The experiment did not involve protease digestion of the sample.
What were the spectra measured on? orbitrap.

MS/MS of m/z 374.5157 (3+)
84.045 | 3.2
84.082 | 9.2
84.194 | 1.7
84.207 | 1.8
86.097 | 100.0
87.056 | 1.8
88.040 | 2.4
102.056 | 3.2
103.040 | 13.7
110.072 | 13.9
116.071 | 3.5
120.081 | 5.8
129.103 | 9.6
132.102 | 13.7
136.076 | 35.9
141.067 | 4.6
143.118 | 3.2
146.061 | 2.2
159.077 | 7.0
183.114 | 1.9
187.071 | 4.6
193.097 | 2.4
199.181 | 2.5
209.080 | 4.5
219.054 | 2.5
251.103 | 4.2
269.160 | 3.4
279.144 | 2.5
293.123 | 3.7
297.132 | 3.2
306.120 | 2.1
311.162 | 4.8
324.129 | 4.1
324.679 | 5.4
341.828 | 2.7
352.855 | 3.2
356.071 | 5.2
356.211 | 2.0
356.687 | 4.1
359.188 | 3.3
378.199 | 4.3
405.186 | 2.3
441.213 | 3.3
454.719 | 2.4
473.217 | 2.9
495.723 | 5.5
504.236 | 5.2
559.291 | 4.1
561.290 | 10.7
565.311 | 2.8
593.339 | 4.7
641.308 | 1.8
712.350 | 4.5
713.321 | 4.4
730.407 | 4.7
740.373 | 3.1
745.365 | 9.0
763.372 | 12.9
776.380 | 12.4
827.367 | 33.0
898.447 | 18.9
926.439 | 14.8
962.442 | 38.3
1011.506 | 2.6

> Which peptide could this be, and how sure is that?
GEHKIM[+15.9949]DYI
Est. probability: 99%
Lower-ranked matches: none

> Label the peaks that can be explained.
84.045 [imm E-H2O], 84.082 [imm K-NH3], 86.097 [imm L/I], 88.040 [imm D], 102.056 [imm E], 110.072 [imm H], 132.102 [y1], 136.076 [imm Y], 159.077 [a2], 187.071 [b2], 306.120 [b3-H2O], 324.129 [b3], 405.186 [b7-H2O^2+], 495.723 [b8^2+], 565.311 [b5], 712.350 [b6], 763.372 [b7-CH4SO], 827.367 [b7], 926.439 [b8-CH4SO]

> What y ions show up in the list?
y1.

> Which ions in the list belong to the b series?
b2, b3, b5, b6, b7 and b8.

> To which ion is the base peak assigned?
That peak, m/z 86.097, is imm L/I: the immonium ion of leucine or isoleucine.

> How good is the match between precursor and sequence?
The theoretical m/z is 374.5147, which gives an error of +2.6 ppm.